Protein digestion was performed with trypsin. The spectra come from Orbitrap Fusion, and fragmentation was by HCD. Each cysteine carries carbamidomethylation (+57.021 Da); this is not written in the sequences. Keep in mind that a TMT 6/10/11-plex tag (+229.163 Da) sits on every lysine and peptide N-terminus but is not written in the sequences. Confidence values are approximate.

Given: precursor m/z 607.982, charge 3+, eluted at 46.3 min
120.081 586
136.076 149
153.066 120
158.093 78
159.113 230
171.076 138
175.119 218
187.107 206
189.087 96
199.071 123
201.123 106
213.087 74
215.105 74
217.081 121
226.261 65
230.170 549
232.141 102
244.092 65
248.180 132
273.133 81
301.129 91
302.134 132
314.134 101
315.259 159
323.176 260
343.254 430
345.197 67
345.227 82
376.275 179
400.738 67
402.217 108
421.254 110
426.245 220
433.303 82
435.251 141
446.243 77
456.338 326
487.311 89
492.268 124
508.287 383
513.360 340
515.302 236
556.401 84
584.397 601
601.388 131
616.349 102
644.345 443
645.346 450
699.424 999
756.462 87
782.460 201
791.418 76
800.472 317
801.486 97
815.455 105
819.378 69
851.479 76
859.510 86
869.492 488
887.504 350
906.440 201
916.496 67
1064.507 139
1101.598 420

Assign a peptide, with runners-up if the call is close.
N(+0.98)GLEFDTGIHYIGR 0.99

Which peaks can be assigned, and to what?
175.12 = y1, 232.14 = y2, 345.23 = y3, 508.29 = y4, 645.35 = y5, 323.18 = y5^2, 815.46 = y7, 916.50 = y8, 345.20 = b1, 402.22 = b2, 515.30 = b3, 644.35 = b4, 791.42 = b5, 906.44 = b6, 1064.51 = b8, 158.09 = y1-17, 487.31 = a3, 616.35 = a4, 120.08 = imm. F, 136.08 = imm. Y, 230.17 = intact tag

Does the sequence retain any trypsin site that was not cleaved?
It has none.